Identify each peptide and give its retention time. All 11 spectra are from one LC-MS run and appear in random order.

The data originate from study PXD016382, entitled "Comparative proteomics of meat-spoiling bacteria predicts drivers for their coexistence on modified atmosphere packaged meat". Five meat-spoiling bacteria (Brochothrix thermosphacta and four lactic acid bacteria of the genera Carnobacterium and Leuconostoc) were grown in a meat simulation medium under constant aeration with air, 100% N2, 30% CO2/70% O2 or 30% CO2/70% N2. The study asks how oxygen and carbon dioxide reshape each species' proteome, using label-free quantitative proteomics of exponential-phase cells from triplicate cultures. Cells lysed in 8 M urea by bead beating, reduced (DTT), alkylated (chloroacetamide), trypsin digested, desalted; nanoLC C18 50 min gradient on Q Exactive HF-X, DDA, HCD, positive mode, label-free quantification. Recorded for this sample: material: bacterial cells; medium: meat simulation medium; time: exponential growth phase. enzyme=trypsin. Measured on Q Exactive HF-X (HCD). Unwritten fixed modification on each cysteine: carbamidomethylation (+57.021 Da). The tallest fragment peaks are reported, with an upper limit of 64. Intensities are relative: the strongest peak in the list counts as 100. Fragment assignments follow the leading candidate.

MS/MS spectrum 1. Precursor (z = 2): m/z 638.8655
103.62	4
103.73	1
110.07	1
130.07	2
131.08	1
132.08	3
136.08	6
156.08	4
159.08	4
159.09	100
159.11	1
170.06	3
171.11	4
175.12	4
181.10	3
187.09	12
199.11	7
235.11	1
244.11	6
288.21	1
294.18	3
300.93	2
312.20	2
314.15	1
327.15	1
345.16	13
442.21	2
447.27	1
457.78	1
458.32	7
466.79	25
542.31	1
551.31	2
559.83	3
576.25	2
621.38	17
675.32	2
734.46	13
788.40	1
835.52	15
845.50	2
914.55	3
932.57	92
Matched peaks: y1 +R 175.12, y2 +I 288.21, y4 +GL 458.32, y5 +Y 621.38, y6 +I 734.46, y7 +T 835.52, y8 +P 932.57, y8++ 466.79, y9++ +W 559.83, b2 +TG 159.08, b3 +W 345.16, b4 +P 442.21, y8-H2O 914.55, y8-H2O++ 457.78, y9-NH3++ 551.31, b3-H2O 327.15, a2 131.08, internal GL 171.11, internal PT-H2O 181.10, internal PT 199.11, internal GW 244.11, internal PTI-H2O 294.18, internal PTI 312.20, internal IYGL 447.27, immonium Y 136.08, immonium W 159.09
Suggested sequence: TGWPTIYGLIR
ID confidence: almost certain, 99%
Other contenders: -
RT: 59.9 min

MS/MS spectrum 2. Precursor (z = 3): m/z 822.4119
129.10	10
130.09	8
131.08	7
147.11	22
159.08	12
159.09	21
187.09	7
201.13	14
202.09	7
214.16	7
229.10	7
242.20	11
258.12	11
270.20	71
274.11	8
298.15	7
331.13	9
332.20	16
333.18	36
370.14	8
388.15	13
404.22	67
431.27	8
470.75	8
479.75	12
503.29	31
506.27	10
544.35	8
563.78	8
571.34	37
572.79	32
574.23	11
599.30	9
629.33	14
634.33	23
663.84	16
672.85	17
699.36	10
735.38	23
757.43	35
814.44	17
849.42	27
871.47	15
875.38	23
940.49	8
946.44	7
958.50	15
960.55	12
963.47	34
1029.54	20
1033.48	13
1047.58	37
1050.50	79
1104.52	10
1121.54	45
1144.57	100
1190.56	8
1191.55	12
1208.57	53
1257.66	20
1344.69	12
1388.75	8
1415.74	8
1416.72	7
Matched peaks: y1 +K 147.11, y3 +GE 333.18, y4 +A 404.22, y5 +V 503.29, y6 +M 634.33, y7 +T 735.38, y8 +N 849.42, y9 +N 963.47, y10 +S 1050.50, y11 +A 1121.54, y12 +S 1208.57, b2 +RL 270.20, b5 +PGF 571.34, b6 +W 757.43, b7 +G 814.44, b8 +G 871.47, b9 +S 958.50, b9++ 479.75, b10 +A 1029.54, b11 +D 1144.57, b11++ 572.79, b12 +L 1257.66, b12++ 629.33, b13 +S 1344.69, b13++ 672.85, y1-H2O 129.10, y1-NH3 130.09, y9-NH3 946.44, y10-NH3 1033.48, y11-NH3 1104.52, y12-H2O 1190.56, y12-NH3 1191.55, b9-H2O 940.49, b9-H2O++ 470.75, b10-H2O++ 506.27, b11-H2O++ 563.78, b13-H2O++ 663.84, b14-H2O++ 699.36, a2 242.20, internal SA-CO 131.08, internal SA 159.08, internal LS 201.13, internal SN 202.09, internal NN 229.10, internal SAD 274.11, internal GSAD 331.13, immonium W 159.09
Suggested sequence: RLPGFWGGSADLSASNNTMVAGEK
ID confidence: almost certain, 99%
Other contenders: -
RT: 50.8 min

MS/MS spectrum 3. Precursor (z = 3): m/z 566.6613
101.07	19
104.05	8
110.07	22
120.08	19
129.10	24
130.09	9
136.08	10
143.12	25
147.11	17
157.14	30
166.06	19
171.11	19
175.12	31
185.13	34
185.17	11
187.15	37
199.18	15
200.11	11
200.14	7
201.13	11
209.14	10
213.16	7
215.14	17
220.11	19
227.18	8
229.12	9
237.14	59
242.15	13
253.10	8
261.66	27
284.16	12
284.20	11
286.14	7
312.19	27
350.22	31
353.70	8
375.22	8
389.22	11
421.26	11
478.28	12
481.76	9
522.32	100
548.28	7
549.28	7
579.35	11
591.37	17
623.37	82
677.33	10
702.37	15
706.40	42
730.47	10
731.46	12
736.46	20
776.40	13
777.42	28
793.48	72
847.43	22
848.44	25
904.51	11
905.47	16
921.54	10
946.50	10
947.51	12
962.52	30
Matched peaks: y1 +R 175.12, y4 +PIH 522.32, y4++ 261.66, y5 +T 623.37, y5++ 312.19, y6 +I 736.46, y7 +G 793.48, y8 +Q 921.54, b2 +VH 237.14, b3 +L 350.22, b4 +A 421.26, b5 +G 478.28, b6 +L 591.37, b7 +D 706.40, b7++ 353.70, b8 +A 777.42, b8++ 389.22, b10 +QG 962.52, b10++ 481.76, y8-NH3 904.51, a2 209.14, internal GL-CO 143.12, internal LA-CO 157.14, internal GL 171.11, internal LA 185.13, internal IT-CO 187.15, internal AQ 200.11, internal LD-CO 201.13, internal IT 215.14, internal LD 229.12, internal LAG 242.15, internal GLD 286.14, immonium Q 101.07, immonium H 110.07
Suggested sequence: VHLAGLDAQGITPIHR
ID confidence: almost certain, 99%
Other contenders: -
RT: 43.4 min

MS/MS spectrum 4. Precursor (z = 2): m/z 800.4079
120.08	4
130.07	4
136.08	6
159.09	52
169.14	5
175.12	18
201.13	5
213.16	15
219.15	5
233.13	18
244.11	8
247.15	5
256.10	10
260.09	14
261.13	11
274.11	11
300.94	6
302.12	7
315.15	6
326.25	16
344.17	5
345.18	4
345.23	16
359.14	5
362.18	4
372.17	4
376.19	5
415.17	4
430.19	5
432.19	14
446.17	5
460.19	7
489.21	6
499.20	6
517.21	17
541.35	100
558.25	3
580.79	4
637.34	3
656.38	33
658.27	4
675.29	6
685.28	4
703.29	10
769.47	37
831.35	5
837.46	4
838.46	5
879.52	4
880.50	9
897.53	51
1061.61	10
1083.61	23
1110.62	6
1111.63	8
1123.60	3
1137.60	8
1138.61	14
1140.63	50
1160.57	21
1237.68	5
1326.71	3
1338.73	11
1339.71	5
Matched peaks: y1 +R 175.12, y3 +GL 345.23, y5 +PV 541.35, y6 +D 656.38, y7 +I 769.47, y8 +Q 897.53, y9 +W 1083.61, y10 +G 1140.63, y11 +W 1326.71, b3 +ASD 274.11, b4 +W 460.19, b5 +G 517.21, b6 +W 703.29, b7 +Q 831.35, y8-H2O 879.52, y8-NH3 880.50, y10-NH3 1123.60, b3-H2O 256.10, b5-H2O 499.20, b6-H2O 685.28, a4 432.19, a5 489.21, internal WG 244.11, internal DW 302.12, internal WQ 315.15, internal DWG 359.14, internal GWQ 372.17, internal WGW 430.19, internal SDWG 446.17, internal WGWQ 558.25, immonium W 159.09
Suggested sequence: ASDWGWQIDPVGLR
ID confidence: almost certain, 99%
Other contenders: -
Likely also present: M(+15.99)ITVSNVSLLFSDR, charge 2, m/z 799.43; its peaks: b2 261.13, b3 362.18, y5 637.34, y7 837.46, y10 1137.60
RT: 58.1 min

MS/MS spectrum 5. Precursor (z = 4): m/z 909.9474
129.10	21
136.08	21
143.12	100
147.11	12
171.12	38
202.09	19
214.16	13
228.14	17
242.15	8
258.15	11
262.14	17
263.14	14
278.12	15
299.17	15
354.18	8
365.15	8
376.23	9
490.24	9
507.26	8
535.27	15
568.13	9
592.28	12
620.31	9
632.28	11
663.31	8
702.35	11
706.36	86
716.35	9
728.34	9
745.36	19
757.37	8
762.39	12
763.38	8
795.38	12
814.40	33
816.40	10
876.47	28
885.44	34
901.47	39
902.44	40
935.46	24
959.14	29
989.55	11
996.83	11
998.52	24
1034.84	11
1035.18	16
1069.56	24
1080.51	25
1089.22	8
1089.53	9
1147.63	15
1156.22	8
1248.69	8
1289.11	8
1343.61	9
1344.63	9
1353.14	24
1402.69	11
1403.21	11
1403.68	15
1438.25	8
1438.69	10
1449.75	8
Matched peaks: y1 +K 147.11, y2 +D 262.14, y5 +NMI 620.31, y6 +H 757.37, y7 +G 814.40, y8 +A 885.44, y9 +L 998.52, y10 +A 1069.56, y13 +GNY 1403.68, y13++ 702.35, y15++ +GE 795.38, y20++ 1080.51, y21+++ +K 763.38, y24++ +GTM 1289.11, y26++ +GA 1353.14, y26+++ 902.44, y27++ +V 1402.69, y27+++ 935.46, y28+++ +A 959.14, y29+++ +L 996.83, y30+++ +N 1034.84, y33+++ +SNY 1156.22, b2 +GI 171.12, b3 +S 258.15, b5 +NY 535.27, b7 +NL 762.39, y1-H2O 129.10, y26-NH3++ 1344.63, b4-H2O 354.18, b6-NH3 632.28, b7-NH3 745.36, b8-NH3 816.40, b28-H2O++ 1403.21, a2 143.12, a5 507.26, internal SN 202.09, internal NL 228.14, internal LAG 242.15, internal NY 278.12, internal NLA 299.17, internal SNY 365.15, immonium Y 136.08
Suggested sequence: GISNYNLAVGAGTMKPDQVMGEGNYALAGHNMIDK
ID confidence: almost certain, 99%
Other contenders: -
RT: 51.9 min

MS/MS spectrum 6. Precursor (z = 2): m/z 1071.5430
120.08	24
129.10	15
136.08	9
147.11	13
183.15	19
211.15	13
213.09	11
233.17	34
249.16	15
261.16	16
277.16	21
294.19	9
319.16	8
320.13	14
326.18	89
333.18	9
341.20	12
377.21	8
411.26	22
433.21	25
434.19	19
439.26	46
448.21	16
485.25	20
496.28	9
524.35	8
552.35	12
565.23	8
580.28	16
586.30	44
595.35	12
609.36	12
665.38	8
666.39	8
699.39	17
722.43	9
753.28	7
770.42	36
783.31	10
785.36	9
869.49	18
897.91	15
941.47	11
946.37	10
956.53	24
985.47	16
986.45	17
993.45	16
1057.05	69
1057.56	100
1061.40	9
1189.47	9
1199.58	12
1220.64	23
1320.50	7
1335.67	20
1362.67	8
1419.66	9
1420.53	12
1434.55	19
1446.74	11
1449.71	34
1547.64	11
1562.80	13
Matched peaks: y1 +K 147.11, y3 +HG 341.20, y5 +GS 485.25, y6 +T 586.30, y7 +I 699.39, y8 +A 770.42, y9 +V 869.49, y10 +S 956.53, y12 +YT 1220.64, y13 +D 1335.67, y14 +N 1449.71, y15 +L 1562.80, y18++ +GDF 941.47, b2 +FI 261.16, b4 +GD 433.21, b5 +F 580.28, y1-H2O 129.10, a2 233.17, internal GDF 320.13, immonium F 120.08, immonium Y 136.08
Suggested sequence: FIGDFLNDYTSVAITGSHGK
ID confidence: almost certain, 99%
Other contenders: -
RT: 57.2 min

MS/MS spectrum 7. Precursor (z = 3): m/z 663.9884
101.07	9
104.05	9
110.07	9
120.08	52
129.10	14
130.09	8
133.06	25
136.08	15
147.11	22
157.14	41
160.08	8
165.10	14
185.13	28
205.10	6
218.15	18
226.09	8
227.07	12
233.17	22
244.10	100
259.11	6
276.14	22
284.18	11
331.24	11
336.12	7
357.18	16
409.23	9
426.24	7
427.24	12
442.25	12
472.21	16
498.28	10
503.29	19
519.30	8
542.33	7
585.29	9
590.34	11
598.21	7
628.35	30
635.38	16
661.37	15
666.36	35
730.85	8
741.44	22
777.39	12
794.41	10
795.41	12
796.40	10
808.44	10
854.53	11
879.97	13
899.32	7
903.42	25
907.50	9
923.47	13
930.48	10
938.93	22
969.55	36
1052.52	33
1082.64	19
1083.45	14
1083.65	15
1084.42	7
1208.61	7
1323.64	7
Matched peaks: y1 +K 147.11, y2 +A 218.15, y3 +I 331.24, y5 +GD 503.29, y6 +Y 666.36, y7 +Q 794.41, y8 +L 907.50, y10 +WD 1208.61, y11 +D 1323.64, y12++ +H 730.85, y15++ +SEE 903.42, y16++ +A 938.93, b2 +IA 185.13, b9 1083.45, y1-H2O 129.10, y1-NH3 130.09, y7-NH3 777.39, a2 157.14, internal YGD 336.12, immonium Q 101.07, immonium H 110.07, immonium Y 136.08
Suggested sequence: IASEEHDWDLQYGDIAK
ID confidence: almost certain, 99%
Other contenders: -
Likely also present: DQIDLLSVSAHK, charge 2, m/z 663.37; its peaks: b2 244.10, y2 284.18, b3 357.18, y4 442.25, b4 472.21, b5 585.29, y6 628.35, y7 741.44, y9 969.55, y10 1082.64
RT: 45.9 min

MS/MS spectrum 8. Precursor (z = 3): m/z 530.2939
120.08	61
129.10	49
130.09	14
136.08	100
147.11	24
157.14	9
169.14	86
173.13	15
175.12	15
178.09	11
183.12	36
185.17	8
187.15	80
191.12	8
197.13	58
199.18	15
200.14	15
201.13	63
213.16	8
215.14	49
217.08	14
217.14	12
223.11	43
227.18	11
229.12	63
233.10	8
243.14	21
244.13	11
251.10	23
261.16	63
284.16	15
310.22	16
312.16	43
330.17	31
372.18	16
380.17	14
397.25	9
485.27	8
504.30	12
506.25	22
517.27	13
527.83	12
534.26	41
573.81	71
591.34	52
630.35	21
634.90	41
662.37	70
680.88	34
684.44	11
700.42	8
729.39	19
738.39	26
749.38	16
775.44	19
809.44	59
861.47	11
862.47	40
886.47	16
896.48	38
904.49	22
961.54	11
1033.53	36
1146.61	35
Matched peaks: y1 +K 147.11, y2 +N 261.16, y5 +GTD 534.26, y7 +LK 775.44, y8 +E 904.49, y9 +E 1033.53, y9++ 517.27, y10 +L 1146.61, y10++ 573.81, y11++ +I 630.35, y12++ +T 680.88, y13++ +D 738.39, b2 +LD 229.12, b3 +T 330.17, y1-H2O 129.10, y1-NH3 130.09, y2-NH3 244.13, y8-H2O 886.47, y13-H2O++ 729.39, b3-H2O 312.16, a2 201.13, internal LEE 372.18, internal ILEE 485.27
Suggested sequence: LDTILEELKGTDNK
ID confidence: almost certain, 99%
Other contenders: -
Likely also present: YSFASMVVR, charge 2, m/z 530.28; its peaks: y1 175.12, b2 251.10, y4 504.30, y5 591.34, y7 809.44, y8 896.48
RT: 49.8 min

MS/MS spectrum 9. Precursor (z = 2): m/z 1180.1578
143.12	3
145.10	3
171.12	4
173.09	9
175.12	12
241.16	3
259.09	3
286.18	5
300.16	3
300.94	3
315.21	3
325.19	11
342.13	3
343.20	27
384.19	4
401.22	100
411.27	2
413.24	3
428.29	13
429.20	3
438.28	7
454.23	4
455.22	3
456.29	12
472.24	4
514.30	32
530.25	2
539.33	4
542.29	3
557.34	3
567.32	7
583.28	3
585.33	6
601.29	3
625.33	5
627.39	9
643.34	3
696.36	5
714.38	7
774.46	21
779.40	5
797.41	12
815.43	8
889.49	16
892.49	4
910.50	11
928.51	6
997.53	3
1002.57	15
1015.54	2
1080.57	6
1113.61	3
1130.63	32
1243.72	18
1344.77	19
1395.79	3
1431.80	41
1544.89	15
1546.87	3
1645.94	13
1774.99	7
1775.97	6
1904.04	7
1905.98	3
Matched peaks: y1 +R 175.12, y3 +PE 401.22, y4 +L 514.30, y5 +L 627.39, y6 +F 774.46, y7 +D 889.49, y8 +L 1002.57, y9 +Q 1130.63, y10 +I 1243.72, y11 +T 1344.77, y12 +S 1431.80, y13 +L 1544.89, y14 +T 1645.94, y15 +E 1774.99, y16 +E 1904.04, b2 +TA 173.09, b3 +L 286.18, b4 +G 343.20, b5 +I 456.29, b6 +E 585.33, b7 +E 714.38, b8 +T 815.43, b9 +L 928.51, b10 +S 1015.54, y3-NH3 384.19, y9-NH3 1113.61, b4-H2O 325.19, b5-H2O 438.28, b6-H2O 567.32, b7-H2O 696.36, b8-H2O 797.41, b9-H2O 910.50, b10-H2O 997.53, a2 145.10, a4 315.21, a5 428.29, a6 557.34, internal LG-CO 143.12, internal LG 171.12, internal EE 259.09, internal GIE 300.16, internal LGIE 413.24, internal GIEE 429.20
Suggested sequence: TALGIEETLSTIQLDFLLPER
ID confidence: almost certain, 99%
Other contenders: -
RT: 69.3 min

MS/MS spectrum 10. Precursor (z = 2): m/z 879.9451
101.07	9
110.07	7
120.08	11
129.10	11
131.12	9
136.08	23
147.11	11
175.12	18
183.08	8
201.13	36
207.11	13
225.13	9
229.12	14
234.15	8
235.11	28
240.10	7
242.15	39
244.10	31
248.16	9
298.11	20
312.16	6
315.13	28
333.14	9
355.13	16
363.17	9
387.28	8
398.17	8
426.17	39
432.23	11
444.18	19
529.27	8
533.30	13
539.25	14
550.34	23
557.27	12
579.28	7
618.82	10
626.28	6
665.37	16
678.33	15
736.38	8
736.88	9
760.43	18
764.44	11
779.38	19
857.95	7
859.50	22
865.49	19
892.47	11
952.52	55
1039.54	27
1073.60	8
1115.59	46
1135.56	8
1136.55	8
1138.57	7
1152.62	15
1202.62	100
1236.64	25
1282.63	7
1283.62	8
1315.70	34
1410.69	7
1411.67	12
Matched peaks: y1 +R 175.12, y3 +LV 387.28, y4 +Y 550.34, y5 +D 665.37, y6 +V 764.44, y7 +T 865.49, y8 +S 952.52, y9 +Y 1115.59, y10 +S 1202.62, y11 +L 1315.70, b4 444.18, b5 +L 557.27, b2-H2O 183.08, b3-H2O 298.11, b4-H2O 426.17, b5-H2O 539.25, b6-H2O 626.28, a5 529.27, internal LS 201.13, internal QL 242.15, internal DQ 244.10, internal ADQ 315.13, immonium Q 101.07, immonium Y 136.08
Suggested sequence: EADQLSYSTVDYLVR
ID confidence: almost certain, 99%
Other contenders: -
Likely also present: EQDAYIFITPEYNR, charge 2, m/z 879.93; its peaks: y5 678.33, y6 779.38, y7 892.47, y8 1039.54, y9 1152.62
RT: 53.3 min

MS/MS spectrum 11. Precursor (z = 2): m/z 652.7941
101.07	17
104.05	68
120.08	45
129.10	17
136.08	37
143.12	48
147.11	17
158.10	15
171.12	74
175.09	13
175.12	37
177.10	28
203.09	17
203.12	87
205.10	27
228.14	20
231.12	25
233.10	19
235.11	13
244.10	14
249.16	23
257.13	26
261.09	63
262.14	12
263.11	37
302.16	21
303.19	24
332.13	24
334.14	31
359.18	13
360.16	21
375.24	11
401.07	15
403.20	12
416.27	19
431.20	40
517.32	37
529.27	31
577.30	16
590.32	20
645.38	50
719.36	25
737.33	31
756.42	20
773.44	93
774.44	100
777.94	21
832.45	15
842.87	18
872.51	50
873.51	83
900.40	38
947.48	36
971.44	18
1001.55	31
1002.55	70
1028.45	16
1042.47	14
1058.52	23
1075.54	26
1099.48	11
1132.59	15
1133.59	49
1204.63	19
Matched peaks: y1 +R 175.12, y3 +LS 375.24, y5 +SD 577.30, y6 +C 737.33, y7 +Y 900.40, y8 +A 971.44, y9 +A 1042.47, b2 +FD 263.11, b3 +A 334.14, y6-H2O++ 360.16, a2 235.11, immonium F 120.08, immonium Y 136.08
Suggested sequence: FDAAYCSDLSR
ID confidence: almost certain, 99%
Other contenders: -
Likely also present: VAMEVQQTLQR, charge 2, m/z 651.85; its peaks: b2 171.12, b3 302.16, y3 416.27, b4 431.20, y4 517.32, y5 645.38, y6 773.44, y7 872.51, y8 1001.55, y9 1132.59
RT: 39.1 min